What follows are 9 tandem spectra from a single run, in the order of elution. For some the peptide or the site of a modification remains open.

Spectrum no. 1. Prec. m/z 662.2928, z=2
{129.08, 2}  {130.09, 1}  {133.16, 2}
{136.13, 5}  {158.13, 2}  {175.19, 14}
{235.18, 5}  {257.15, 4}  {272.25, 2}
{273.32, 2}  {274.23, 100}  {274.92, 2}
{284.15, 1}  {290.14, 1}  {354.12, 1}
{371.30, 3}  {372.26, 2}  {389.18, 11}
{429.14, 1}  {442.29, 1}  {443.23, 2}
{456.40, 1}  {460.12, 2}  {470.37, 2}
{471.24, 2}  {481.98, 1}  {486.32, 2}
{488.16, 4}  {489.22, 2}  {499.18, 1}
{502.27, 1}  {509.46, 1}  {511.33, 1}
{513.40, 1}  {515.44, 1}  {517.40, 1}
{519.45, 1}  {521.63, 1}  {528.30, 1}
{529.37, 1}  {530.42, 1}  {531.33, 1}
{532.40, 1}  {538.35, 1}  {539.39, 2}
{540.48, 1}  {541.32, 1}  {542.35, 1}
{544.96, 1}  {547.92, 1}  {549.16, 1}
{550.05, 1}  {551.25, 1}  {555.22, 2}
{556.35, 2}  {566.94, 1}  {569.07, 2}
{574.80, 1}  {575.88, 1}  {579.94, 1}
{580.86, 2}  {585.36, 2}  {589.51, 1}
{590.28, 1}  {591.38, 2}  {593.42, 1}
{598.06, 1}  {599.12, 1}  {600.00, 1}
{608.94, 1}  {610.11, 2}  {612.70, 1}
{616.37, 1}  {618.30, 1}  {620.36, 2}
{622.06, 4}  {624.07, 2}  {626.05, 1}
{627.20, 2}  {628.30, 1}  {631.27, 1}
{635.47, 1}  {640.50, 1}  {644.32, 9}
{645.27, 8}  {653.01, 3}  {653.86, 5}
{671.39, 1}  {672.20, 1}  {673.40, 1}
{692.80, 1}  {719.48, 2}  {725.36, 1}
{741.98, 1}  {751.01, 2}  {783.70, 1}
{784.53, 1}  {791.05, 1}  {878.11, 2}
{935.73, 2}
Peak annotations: no assignments
Best match: no confident match

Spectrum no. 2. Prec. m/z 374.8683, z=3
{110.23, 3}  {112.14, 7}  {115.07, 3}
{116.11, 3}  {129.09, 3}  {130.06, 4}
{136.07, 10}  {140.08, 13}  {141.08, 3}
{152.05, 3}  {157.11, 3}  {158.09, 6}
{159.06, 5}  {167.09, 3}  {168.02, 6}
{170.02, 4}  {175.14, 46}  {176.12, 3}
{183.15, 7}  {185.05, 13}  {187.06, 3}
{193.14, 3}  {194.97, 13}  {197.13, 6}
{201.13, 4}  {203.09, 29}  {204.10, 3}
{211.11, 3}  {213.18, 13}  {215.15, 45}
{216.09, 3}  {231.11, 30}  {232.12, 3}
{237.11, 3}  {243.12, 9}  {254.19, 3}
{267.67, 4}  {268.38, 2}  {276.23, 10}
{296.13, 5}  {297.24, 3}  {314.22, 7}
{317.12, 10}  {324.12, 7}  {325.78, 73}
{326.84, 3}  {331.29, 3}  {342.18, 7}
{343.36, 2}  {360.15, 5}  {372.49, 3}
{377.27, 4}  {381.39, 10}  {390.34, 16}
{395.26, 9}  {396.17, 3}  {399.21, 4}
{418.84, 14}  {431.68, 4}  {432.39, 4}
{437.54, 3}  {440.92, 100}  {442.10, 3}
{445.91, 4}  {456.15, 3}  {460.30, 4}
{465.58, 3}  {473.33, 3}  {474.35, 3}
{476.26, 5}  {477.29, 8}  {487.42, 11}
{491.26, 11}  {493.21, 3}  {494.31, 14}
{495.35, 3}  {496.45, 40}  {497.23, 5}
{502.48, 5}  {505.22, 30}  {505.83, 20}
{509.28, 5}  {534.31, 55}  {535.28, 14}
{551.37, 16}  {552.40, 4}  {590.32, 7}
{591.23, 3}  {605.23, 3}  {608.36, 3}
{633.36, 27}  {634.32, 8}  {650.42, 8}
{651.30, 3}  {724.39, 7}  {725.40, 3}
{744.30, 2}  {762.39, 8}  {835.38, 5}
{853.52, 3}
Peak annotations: y1 +R (175.14), y2 +R (331.29), y3 +Y (494.31), y4 +G (551.37), y4^2+ (276.23), y5 +V (650.42), y5^2+ (325.78), y6^2+ +E (390.34), y7^2+ +T (440.92), y8^2+ +E (505.22), b2 +LE (243.12), b4 +TE (473.33), y5-NH3 (633.36), y6-NH3 (762.39), y6-H2O^2+ (381.39), y8-H2O^2+ (496.45), a2 (215.15), immonium Y (136.07), y3 13C (495.35), y4 13C (552.40), y5-NH3 13C (634.32), y5 13C (651.30)
Best match: LETEVGYRR
Certainty: very strong, 98%
Mods: none
Formula: C48H79N15O16
Calculated monoisotopic mass: 1121.5829 Da
Precursor mass error: +0.1 ppm

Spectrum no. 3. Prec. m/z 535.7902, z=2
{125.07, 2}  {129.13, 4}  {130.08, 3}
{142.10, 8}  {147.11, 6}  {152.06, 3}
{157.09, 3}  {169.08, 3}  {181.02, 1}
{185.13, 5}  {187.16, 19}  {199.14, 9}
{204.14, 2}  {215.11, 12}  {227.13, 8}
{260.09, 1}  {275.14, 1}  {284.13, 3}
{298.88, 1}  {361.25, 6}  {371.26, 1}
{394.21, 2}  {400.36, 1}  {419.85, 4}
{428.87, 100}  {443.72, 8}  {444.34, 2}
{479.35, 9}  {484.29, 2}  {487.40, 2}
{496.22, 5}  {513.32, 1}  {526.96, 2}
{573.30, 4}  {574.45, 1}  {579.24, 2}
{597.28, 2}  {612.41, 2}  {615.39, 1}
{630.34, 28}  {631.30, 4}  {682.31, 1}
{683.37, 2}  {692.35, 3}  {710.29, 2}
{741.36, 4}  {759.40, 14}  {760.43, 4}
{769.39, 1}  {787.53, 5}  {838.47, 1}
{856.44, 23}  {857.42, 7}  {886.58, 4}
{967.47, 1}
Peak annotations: y1 +K (147.11), y3 +TL (361.25), y5 +PD (573.30), y6 +G (630.34), y7 +E (759.40), y8 +P (856.44), y8^2+ (428.87), y9^2+ +T (479.35), b2 +LT (215.11), b7 (710.29), y1-H2O (129.13), y6-H2O (612.41), y7-H2O (741.36), b7-H2O (692.35), a2 (187.16), a3 (284.13), precursor-H2O^2+ (526.96), y5 13C (574.45), y6 13C (631.30), y7 13C (760.43), y8 13C (857.42)
Best match: LTPEGPDTLK
Certainty: very strong, 99%
Mods: none
Formula: C47H79N11O17
Calculated monoisotopic mass: 1069.5655 Da
Precursor mass error: +0.3 ppm

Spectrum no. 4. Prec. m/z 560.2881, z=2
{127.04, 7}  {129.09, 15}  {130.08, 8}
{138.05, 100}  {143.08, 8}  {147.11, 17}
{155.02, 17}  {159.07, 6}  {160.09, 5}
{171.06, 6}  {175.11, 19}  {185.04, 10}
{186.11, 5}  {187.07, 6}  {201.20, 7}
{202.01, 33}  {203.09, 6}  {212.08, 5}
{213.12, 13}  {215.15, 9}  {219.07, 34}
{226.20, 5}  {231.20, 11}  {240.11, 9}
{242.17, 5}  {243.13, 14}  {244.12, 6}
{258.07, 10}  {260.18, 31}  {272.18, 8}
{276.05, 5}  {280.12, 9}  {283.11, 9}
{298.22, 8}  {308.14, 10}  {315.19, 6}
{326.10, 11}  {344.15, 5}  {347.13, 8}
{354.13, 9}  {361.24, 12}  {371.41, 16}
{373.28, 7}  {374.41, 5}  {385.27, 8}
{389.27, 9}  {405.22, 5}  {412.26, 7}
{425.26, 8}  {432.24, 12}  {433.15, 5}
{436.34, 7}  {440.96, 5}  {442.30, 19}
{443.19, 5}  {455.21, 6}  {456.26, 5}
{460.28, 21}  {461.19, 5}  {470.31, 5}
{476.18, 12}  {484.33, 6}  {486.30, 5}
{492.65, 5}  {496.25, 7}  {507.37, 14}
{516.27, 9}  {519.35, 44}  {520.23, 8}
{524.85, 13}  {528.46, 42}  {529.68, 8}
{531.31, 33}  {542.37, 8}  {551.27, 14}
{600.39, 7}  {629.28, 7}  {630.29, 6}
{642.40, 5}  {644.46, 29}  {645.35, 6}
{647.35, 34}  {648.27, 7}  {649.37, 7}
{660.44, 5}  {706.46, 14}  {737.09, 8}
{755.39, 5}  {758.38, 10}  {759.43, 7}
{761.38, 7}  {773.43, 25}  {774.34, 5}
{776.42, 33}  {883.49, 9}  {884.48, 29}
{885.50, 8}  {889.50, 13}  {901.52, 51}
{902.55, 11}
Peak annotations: y1 +K (147.11), y2 +L (260.18), y3 +E (389.27), y4 +A (460.28), y5 +A (531.31), y6 +L (644.46), y7 +E (773.43), y8 +Q (901.52), y9^2+ +M[Oxidation] (524.85), b2 +AM[Oxidation] (219.07), b3 +Q (347.13), b4 +E (476.18), b6 +LA (660.44), y1-H2O (129.09), y2-H2O (242.17), y2-NH3 (243.13), y7-H2O (755.39), y8-H2O (883.49), y8-NH3 (884.48), y4-H2O or y8-H2O^2+ (442.30), precursor-H2O^2+ (551.27), y4 13C (461.19), y6 13C (645.35), y7 13C (774.34), y8-NH3 13C (885.50), y8 13C (902.55)
Best match: AM[Oxidation]QELAAELK
Certainty: very strong, 99%
Mods: oxidation on M2
Formula: C47H82N12O17S
Calculated monoisotopic mass: 1118.5642 Da
Precursor mass error: -2.2 ppm

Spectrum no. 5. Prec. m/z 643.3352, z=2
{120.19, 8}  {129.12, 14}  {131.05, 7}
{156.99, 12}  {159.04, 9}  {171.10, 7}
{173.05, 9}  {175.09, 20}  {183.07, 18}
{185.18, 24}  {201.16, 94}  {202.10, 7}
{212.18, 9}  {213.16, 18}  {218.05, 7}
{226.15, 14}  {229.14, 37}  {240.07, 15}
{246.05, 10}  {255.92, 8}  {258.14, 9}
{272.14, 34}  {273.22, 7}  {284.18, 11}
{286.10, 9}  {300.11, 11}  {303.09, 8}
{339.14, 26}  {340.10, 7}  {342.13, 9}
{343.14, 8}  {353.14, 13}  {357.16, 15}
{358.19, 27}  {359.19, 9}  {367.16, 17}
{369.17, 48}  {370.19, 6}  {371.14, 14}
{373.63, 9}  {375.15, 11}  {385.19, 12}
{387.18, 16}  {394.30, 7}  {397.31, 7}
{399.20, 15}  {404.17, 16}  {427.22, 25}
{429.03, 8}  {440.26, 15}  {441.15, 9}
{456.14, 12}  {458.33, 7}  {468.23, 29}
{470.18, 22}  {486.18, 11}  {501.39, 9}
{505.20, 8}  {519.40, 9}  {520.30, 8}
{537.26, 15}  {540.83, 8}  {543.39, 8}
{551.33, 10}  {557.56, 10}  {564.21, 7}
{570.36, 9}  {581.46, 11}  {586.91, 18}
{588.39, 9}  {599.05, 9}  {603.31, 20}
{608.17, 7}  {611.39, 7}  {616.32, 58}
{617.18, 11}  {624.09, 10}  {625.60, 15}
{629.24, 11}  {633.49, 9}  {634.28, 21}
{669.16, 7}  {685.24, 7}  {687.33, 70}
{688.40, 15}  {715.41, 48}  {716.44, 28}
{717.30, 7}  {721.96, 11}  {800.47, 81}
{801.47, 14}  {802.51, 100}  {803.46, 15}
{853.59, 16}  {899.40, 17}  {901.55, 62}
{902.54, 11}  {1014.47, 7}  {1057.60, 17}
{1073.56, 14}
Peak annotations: y2 +AK (218.05), y4 +AD (404.17), y5 +D (519.40), y6 +P (616.32), y7 +A (687.33), y8 +I (800.47), y9 +V (899.40), y11 +GT (1057.60), b2 +DI (229.14), b3 +G (286.10), b4 +T (387.18), b5 +V (486.18), y1-H2O (129.12), b4-H2O (369.17), b5-H2O (468.23), a2 (201.16), a3 (258.14), a5 (458.33), precursor-H2O^2+ (634.28), y6 13C (617.18), y7 13C (688.40), y8 13C (801.47)
Best match: DIGTVIAPDADAK
Certainty: very strong, 99%
Mods: none
Formula: C55H92N14O21
Calculated monoisotopic mass: 1284.6561 Da
Precursor mass error: -0.2 ppm

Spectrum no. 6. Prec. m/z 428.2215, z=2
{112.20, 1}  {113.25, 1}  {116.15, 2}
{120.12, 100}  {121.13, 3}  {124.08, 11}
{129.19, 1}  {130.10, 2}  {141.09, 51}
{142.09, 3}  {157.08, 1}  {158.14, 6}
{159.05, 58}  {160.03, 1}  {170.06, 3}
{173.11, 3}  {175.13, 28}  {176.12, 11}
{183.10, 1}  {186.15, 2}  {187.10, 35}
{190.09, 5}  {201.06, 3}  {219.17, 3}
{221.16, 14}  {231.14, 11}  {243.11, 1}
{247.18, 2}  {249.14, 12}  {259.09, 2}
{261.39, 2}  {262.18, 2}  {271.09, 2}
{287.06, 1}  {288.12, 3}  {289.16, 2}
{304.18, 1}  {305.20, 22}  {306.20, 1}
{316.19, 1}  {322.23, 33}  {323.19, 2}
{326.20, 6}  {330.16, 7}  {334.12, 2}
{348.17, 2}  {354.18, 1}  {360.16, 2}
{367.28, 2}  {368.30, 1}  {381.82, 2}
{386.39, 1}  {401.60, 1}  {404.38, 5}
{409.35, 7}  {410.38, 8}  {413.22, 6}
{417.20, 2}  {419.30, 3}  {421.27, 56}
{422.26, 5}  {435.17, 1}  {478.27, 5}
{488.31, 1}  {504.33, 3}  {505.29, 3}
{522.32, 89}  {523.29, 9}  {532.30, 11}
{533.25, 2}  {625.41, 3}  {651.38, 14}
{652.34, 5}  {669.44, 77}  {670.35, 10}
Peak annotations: y1 +R (175.13), y2 +F (322.23), y3 +V (421.27), y4 +T (522.32), y5 +F (669.44), b2 +GE (187.10), b3 +F (334.12), y1-NH3 (158.14), y2-NH3 (305.20), y4-H2O (504.33), y5-H2O (651.38), b4-H2O (417.20), a2 (159.05), immonium F (120.12), y3 13C (422.26), y4 13C (523.29), y5 13C (670.35)
Best match: GEFTVFR
Certainty: strong, 90%
Mods: none
Formula: C40H58N10O11
Calculated monoisotopic mass: 854.4287 Da
Precursor mass error: -0.2 ppm

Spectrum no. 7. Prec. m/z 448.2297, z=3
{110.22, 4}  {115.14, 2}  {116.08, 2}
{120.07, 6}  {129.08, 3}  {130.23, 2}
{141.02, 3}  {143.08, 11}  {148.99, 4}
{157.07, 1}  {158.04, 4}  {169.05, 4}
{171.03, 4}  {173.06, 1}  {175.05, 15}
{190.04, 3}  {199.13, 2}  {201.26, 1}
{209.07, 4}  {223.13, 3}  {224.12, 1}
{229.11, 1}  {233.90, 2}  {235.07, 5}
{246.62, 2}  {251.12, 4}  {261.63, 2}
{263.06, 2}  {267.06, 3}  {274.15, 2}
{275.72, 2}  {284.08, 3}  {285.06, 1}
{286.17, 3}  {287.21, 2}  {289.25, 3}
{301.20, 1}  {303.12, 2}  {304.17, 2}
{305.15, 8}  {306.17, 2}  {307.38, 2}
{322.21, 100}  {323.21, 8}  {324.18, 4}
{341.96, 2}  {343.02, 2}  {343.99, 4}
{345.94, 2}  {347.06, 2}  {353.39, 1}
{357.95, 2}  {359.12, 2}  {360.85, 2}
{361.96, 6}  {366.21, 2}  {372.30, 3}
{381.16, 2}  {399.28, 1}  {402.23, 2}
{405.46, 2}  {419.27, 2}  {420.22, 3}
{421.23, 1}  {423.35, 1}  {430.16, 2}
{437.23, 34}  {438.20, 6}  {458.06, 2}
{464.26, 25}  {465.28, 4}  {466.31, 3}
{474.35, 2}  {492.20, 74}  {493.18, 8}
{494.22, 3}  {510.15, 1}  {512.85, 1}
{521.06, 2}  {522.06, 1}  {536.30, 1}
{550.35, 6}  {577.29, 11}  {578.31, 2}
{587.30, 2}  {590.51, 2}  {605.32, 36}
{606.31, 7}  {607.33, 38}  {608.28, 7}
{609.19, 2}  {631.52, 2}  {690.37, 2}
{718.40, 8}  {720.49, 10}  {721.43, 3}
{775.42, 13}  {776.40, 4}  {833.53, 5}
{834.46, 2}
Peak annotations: y1 +R (175.05), y2 +F (322.21), y3 +D (437.23), y4 +L (550.35), y5 +G (607.33), y6 +L (720.49), y6^2+ (360.85), y7 +L (833.53), y2-NH3 (305.15), y3-NH3 (420.22), b2-H2O (169.05), b3-H2O (284.08), b5-H2O (492.20), b6-H2O (605.32), b7-H2O (718.40), b8-H2O (775.42), immonium F (120.07), y3-NH3 13C (421.23), y3 13C (438.20), b5-H2O 13C (493.18), b6-H2O 13C (606.31), y5 13C (608.28), y6 13C (721.43), b8-H2O 13C (776.40), y7 13C (834.46)
Best match: EGDAHLLGLDFR
Certainty: very strong, 99%
Mods: none
Formula: C59H91N17O19
Calculated monoisotopic mass: 1341.6677 Da
Precursor mass error: -0.3 ppm

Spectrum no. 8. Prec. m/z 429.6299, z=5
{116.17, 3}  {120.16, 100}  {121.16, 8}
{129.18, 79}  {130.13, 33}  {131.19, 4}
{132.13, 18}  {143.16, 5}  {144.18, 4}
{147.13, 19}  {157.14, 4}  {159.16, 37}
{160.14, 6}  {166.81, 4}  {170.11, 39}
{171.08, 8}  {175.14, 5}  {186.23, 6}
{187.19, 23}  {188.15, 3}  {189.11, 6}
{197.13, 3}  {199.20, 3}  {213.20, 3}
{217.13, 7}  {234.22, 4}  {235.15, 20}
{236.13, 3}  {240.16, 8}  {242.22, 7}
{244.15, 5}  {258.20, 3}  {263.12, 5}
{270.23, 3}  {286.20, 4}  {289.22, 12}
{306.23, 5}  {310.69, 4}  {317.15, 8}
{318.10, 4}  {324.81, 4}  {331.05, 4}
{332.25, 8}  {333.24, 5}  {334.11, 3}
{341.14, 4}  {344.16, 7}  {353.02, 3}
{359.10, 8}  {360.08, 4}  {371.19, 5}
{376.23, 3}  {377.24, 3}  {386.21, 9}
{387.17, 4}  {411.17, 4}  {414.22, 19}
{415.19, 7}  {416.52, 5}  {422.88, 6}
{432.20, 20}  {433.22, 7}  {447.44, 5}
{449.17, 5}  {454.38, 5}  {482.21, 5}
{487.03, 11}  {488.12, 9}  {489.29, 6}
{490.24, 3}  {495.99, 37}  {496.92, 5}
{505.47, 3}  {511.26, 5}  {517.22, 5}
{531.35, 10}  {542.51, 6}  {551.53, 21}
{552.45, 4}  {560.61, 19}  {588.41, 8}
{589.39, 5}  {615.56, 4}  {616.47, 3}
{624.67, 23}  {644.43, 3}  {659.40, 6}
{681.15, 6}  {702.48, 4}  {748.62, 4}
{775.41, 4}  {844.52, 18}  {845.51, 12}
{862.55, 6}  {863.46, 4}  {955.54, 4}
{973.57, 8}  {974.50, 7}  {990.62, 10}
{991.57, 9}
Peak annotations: no assignments
Best match: no peptide assigned

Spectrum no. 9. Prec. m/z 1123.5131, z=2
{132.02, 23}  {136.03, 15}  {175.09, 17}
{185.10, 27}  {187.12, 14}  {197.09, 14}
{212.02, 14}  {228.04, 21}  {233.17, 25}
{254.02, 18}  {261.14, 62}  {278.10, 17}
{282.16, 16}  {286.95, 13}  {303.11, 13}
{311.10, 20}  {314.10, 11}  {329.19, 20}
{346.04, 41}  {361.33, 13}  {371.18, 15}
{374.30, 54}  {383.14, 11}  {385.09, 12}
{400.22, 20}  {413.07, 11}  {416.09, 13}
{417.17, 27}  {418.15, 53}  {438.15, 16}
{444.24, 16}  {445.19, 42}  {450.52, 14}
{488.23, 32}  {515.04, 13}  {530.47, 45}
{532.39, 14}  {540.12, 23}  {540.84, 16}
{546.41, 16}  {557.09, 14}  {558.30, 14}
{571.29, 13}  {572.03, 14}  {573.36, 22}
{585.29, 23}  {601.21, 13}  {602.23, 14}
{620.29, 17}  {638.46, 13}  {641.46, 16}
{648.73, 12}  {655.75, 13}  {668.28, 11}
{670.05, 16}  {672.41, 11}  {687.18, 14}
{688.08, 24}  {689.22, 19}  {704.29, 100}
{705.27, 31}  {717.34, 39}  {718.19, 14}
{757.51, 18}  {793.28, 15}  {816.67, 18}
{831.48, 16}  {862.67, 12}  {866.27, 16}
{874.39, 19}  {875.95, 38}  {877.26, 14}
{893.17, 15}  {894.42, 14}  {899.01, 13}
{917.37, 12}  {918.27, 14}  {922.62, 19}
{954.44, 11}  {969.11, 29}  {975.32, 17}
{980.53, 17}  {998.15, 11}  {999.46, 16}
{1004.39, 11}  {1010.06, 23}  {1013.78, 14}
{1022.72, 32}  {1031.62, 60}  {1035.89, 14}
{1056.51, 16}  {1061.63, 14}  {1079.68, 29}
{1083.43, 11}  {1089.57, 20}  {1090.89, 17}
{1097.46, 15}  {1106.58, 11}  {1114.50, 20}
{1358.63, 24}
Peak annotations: y1 +R (175.09), y2 +W (361.33), y3 +G (418.15), y5 +AM (620.29), y6 +P (717.34), y7 +N (831.48), y9 +EE (1089.57), y12 +PGD (1358.63), y18^2+ (1031.62), b2 +AL (185.10), b3 +P (282.16), b4 +Y (445.19), b5 +L (558.30), b6 +N (672.41), y3-H2O (400.22), y5-H2O (602.23), a4 (417.17), precursor-H2O^2+ (1114.50), immonium Y (136.03), y6 13C (718.19)
Best match: ALPYLNTDPGDEENPAMGWR
Certainty: very strong, 99%
Mods: none
Formula: C98H144N26O33S
Calculated monoisotopic mass: 2245.0110 Da
Precursor mass error: +0.3 ppm

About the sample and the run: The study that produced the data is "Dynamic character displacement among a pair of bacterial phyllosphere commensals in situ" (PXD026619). Organisms in this study: Rhizobium sp. Leaf68 and Sphingomonas sp. Leaf257. The digest was prepared with trypsin. How were the spectra acquired? On Orbitrap Fusion, using HCD. MS2 resolution: low (0.5 m/z tolerance).